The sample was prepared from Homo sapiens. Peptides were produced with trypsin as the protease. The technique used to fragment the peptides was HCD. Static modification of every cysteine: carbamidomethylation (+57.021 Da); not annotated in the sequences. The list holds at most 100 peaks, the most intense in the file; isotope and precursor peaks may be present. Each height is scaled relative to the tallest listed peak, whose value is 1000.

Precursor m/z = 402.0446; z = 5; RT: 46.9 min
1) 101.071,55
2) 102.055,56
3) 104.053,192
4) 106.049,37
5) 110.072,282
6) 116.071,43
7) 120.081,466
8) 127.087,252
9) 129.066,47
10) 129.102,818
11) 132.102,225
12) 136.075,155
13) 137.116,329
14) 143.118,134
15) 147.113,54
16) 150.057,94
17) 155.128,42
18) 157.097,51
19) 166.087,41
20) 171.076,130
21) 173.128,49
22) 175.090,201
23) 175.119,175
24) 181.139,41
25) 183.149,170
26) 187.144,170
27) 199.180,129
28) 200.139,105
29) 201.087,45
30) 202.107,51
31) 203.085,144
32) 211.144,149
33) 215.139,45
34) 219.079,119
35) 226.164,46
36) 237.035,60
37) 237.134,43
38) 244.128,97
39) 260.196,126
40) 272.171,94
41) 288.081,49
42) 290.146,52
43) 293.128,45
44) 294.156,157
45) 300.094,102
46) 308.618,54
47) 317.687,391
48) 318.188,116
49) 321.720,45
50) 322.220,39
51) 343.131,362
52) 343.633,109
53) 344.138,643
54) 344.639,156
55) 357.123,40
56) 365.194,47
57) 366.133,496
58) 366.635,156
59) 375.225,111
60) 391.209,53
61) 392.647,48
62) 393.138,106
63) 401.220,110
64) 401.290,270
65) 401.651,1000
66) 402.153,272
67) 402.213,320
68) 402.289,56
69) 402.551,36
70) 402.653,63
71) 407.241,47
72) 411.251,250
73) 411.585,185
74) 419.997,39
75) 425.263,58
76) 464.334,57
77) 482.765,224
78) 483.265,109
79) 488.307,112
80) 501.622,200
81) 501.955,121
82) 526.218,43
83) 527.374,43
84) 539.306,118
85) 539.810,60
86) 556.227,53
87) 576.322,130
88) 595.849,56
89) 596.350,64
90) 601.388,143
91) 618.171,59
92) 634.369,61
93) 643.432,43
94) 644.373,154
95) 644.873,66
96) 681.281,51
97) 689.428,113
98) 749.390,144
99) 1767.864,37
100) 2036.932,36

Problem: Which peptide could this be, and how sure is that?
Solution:
#1 AGVHIKLPLLSKDSRFPK [high]

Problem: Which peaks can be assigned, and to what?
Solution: 147.113: y1, 634.369: y5, 317.687: y5^2, 749.390: y6, 482.765: y8^2, 539.306: y9^2, 595.849: y10^2, 644.373: y11^2, 129.066: b2, 365.194: b4, 129.102: y1-H2O, 101.071: a2, 200.139: a3, 110.072: immonium H, 120.081: immonium F, 318.188: y5^2 isotope, 483.265: y8^2 isotope, 539.810: y9^2 isotope, 596.350: y10^2 isotope, 644.873: y11^2 isotope

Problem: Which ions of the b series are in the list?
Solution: b2 and b4.

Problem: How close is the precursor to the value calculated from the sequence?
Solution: With a calculated m/z of 402.0440, the error comes to +1.5 ppm.

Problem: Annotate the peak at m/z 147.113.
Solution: The peak at m/z 147.113 is the ion y1, which here means the last residue (K), charge 1+.